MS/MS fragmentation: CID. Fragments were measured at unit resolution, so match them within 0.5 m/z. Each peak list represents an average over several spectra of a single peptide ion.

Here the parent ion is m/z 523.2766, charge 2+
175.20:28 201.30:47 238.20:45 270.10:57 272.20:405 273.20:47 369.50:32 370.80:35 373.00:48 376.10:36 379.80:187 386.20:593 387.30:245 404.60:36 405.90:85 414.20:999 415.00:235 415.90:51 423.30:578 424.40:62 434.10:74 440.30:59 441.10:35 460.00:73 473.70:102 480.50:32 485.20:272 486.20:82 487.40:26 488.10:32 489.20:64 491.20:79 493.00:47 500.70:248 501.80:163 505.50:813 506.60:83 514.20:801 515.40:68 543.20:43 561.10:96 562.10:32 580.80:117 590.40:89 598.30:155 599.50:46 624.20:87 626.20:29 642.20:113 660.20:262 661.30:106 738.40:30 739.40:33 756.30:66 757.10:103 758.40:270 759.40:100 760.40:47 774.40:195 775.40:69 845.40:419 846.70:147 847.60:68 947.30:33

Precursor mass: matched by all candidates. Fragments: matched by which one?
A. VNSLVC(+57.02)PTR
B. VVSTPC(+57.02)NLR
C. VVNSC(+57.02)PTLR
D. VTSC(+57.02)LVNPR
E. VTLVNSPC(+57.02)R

Best fit: D
Ion types: b and y; matched: 4 for A, 8 for B, 6 for C, 14 for D and 5 for E.

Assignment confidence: 0.99
Annotated peaks: 175.20 -> y1, 270.10 -> b3-H2O, 272.20 -> y2, 379.80 -> y6++, 386.20 -> y3, 414.20 -> y7-H2O++, 423.30 -> y7++, 473.70 -> y8++, 485.20 -> y4, 486.20 -> y4 M+1, 514.20 -> precursor-H2O++, 543.20 -> b5-H2O, 561.10 -> b5, 562.10 -> b5 M+1, 598.30 -> y5, 660.20 -> b6, 661.30 -> b6 M+1, 756.30 -> b7-H2O, 758.40 -> y6, 759.40 -> y6 M+1, 774.40 -> b7, 775.40 -> b7 M+1, 845.40 -> y7